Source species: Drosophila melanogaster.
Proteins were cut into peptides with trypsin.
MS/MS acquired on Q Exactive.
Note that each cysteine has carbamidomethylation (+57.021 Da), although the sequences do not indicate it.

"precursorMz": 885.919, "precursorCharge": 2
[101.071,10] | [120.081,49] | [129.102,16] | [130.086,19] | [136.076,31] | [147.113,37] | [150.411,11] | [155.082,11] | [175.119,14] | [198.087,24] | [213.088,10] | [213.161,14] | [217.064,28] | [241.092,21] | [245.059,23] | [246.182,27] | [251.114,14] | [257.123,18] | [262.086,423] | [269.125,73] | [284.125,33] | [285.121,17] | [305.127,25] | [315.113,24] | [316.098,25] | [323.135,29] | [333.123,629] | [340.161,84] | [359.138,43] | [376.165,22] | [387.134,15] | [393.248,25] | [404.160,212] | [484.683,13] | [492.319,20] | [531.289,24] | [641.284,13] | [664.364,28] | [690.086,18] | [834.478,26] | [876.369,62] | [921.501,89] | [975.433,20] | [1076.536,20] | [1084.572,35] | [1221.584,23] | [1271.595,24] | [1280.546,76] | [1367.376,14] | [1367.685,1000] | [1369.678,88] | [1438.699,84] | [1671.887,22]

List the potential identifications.
M[Oxidation]NAAPGEYSGLGDVFVK, probability 0.99

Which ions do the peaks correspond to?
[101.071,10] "?" | [120.081,49] "immonium F" | [129.102,16] "y1-H2O" | [130.086,19] "y1-NH3" | [136.076,31] "immonium Y" | [147.113,37] "y1" | [150.411,11] "?" | [155.082,11] "int(PG)" | [175.119,14] "?" | [198.087,24] "b2-CH4SO" | [213.088,10] "?" | [213.161,14] "?" | [217.064,28] "?" | [241.092,21] "?" | [245.059,23] "b2-NH3" | [246.182,27] "y2" | [251.114,14] "?" | [257.123,18] "int(NAA)" | [262.086,423] "b2" | [269.125,73] "b3-CH4SO" | [284.125,33] "int(PGE)" | [285.121,17] "?" | [305.127,25] "a3" | [315.113,24] "b3-H2O" | [316.098,25] "b3-NH3" | [323.135,29] "?" | [333.123,629] "b3" | [340.161,84] "b4-CH4SO" | [359.138,43] "?" | [376.165,22] "a4" | [387.134,15] "b4-NH3" | [393.248,25] "y3" | [404.160,212] "b4" | [484.683,13] "?" | [492.319,20] "y4" | [531.289,24] "?" | [641.284,13] "?" | [664.364,28] "y6" | [690.086,18] "?" | [834.478,26] "y8" | [876.369,62] "?" | [921.501,89] "y9" | [975.433,20] "?" | [1076.536,20] "?" | [1084.572,35] "y10" | [1221.584,23] "?" | [1271.595,24] "?" | [1280.546,76] "?" | [1367.376,14] "?" | [1367.685,1000] "y13" | [1369.678,88] "?" | [1438.699,84] "?" | [1671.887,22] "?"

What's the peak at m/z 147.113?
The ion y1 gives the peak at m/z 147.113; it corresponds to the last residue (K), charge 1+.

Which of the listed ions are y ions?
y1, y2, y3, y4, y6, y8, y9, y10 and y13.

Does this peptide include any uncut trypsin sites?
Count: 0.

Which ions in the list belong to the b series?
b2, b3 and b4.